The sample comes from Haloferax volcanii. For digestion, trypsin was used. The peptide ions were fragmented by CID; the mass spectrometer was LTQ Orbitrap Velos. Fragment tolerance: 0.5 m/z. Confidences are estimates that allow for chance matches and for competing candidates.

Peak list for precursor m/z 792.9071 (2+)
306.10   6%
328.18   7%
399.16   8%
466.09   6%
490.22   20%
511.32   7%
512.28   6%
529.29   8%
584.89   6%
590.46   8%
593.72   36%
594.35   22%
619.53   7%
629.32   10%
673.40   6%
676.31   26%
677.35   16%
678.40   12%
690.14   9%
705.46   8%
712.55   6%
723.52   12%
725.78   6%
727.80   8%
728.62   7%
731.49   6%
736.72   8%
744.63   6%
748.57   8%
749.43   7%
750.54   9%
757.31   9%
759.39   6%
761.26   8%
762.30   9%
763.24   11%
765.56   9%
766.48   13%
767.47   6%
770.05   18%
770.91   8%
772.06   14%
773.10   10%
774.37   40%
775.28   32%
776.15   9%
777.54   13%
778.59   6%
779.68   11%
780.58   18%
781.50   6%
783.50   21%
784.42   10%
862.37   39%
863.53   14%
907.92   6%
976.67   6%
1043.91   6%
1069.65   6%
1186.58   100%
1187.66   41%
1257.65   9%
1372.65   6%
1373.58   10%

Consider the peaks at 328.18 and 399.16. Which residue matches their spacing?
The separation is 70.98, consistent with alanine (A) at residue mass 71.04.

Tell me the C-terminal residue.
R (arginine).

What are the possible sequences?
  LVDAPNLADGEAIMR 0.99

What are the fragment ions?
1186.58 → y11
1187.66 → y11 13C
862.37 → y8
593.72 → y11^2
676.31 → y6
490.22 → y4
863.53 → y8 13C
629.32 → y12^2
1257.65 → y12
399.16 → b4
705.46 → b7-18
328.18 → b3
306.10 → y2
584.89 → y11-18^2
1372.65 → y13

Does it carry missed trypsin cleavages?
Zero missed sites.